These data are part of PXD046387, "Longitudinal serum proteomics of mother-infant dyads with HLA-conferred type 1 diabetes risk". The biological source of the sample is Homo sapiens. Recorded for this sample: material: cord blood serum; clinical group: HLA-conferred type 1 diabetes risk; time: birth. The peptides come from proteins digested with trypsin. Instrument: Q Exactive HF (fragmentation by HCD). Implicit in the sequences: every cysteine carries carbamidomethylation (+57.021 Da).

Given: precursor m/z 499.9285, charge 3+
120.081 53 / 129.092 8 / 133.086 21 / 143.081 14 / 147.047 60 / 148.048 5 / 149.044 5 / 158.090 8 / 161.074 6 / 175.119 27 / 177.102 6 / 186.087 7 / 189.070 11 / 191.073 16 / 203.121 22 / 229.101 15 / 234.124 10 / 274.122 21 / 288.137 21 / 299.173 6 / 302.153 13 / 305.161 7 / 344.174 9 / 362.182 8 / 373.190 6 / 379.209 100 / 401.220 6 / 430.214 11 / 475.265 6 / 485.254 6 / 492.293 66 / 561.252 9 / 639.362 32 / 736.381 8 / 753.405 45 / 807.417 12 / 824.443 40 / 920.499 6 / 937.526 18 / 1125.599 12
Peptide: AAMVGMLANFLGFR [high, 99%]
Elemental formula: C68H108N18O16S2
Calculated monoisotopic mass: 1496.7632 Da
Precursor mass error: +0.3 ppm
Explained intensity: 76%
Bond coverage: 11 of 13
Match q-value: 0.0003
Stretches of unproven order: G12-F13
Fragment ions:
120.08	imm F
143.08	b2
158.09	y1-NH3
161.07	internal GM-CO
175.12	y1
186.09	internal AN
189.07	internal GM
274.12	b3
288.14	internal MVG
299.17	internal LAN
302.15	internal AMV
305.16	y2-NH3
362.18	y3-NH3
373.19	b4
379.21	y3
401.22	internal VGML
430.21	b5
475.27	y4-NH3
492.29	y4
561.25	b6
639.36	y5
736.38	y6-NH3
753.41	y6
807.42	y7-NH3
824.44	y7
920.50	y8-NH3
937.53	y8
1125.60	y10